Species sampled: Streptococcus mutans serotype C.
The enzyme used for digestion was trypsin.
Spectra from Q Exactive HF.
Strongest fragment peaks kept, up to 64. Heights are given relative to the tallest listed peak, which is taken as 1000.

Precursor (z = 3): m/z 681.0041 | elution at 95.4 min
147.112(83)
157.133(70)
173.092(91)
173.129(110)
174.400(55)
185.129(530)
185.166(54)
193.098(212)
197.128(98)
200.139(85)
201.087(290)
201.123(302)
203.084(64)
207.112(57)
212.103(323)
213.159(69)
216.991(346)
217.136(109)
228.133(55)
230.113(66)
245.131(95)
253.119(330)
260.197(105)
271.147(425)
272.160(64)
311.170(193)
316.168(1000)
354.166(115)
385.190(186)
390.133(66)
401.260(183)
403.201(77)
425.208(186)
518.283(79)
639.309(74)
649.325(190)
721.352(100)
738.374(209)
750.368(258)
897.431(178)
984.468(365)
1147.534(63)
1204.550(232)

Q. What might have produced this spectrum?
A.
- AEINPNVVGYSFTMEEIK [very high, 99%]

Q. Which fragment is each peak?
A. 147.11 -> y1 +K, 260.20 -> y2 +I, 518.28 -> y4 +EE, 649.33 -> y5 +M, 750.37 -> y6 +T, 897.43 -> y7 +F, 984.47 -> y8 +S, 1147.53 -> y9 +Y, 1204.55 -> y10 +G, 201.09 -> b2 +AE, 639.31 -> b6, 738.37 -> b7 +V, 721.35 -> b7-NH3, 173.09 -> a2, 311.17 -> PNV internal, 390.13 -> MEE internal

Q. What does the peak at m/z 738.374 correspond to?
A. m/z 738.374 corresponds to b7, i.e. the first 7 residues (AEINPNV), charge 1+.

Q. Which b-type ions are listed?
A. b2, b6 and b7.

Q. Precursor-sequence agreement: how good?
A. Taking 681.0031 as the calculated m/z, the error equals +1.5 ppm.

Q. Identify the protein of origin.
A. Glucosyltransferase-I (gtfB, P08987), residues 575 to 592 (shared; other genes: 1).